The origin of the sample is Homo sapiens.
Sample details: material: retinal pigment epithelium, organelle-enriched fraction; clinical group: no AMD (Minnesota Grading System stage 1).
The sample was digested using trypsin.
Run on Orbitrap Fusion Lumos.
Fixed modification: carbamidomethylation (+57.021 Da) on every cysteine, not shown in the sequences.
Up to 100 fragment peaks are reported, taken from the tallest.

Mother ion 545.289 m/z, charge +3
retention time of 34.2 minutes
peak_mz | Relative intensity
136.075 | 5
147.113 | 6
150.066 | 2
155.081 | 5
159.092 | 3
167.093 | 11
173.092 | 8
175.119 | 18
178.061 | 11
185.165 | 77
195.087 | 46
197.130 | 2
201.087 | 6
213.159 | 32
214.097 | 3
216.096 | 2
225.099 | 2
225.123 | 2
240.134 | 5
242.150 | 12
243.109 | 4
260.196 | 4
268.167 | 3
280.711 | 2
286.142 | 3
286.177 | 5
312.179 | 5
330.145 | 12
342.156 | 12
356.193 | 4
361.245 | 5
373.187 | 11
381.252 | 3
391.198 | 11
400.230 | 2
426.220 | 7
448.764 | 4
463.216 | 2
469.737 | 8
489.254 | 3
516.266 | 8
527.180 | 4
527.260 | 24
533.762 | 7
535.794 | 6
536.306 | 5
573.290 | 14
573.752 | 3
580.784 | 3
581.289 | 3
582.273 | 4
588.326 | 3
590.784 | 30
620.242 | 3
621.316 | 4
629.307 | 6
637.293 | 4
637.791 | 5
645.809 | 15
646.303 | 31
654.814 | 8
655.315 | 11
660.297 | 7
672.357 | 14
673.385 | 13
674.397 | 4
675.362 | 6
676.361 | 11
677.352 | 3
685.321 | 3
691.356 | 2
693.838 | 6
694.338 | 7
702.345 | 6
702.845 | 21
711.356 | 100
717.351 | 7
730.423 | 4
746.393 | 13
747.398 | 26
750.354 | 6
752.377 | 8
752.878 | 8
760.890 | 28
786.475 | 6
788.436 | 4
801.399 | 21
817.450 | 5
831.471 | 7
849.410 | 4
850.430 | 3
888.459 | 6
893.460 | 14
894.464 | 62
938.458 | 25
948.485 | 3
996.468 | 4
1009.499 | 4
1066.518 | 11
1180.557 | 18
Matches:
1. IVLQNGAHEVFNHR	near certain
Molecular formula: C72H112N24O20; Monoisotopic mass: 1632.8485 Da; Explained intensity: 51%; Cleavages seen: 13 of 13; Protein match: Quinone oxidoreductase (CRYZ, Q08257); Position in protein: 188-201; Organism: Homo sapiens
Peak labels:
y1: 175.119
a2: 185.165
b2: 213.159
int LQ: 242.150
int QN: 243.109
y2: 312.179
int LQN: 356.193
y3: 426.220
y7 2+: 469.737
y9 2+: 533.762
y4: 573.290
y10-NH3 2+: 582.273
y10 2+: 590.784
y11-H2O 2+: 645.809
y11-NH3 2+: 646.303
y11 2+: 654.814
y11 2+ isotope: 655.315
y5: 672.357
y12-H2O 2+: 702.345
y12-NH3 2+: 702.845
y12 2+: 711.356
y13-NH3 2+: 752.377
y13-NH3 2+ isotope: 752.878
y13 2+: 760.890
y6: 801.399
y7: 938.458
y8: 1009.499
y9: 1066.518
y10: 1180.557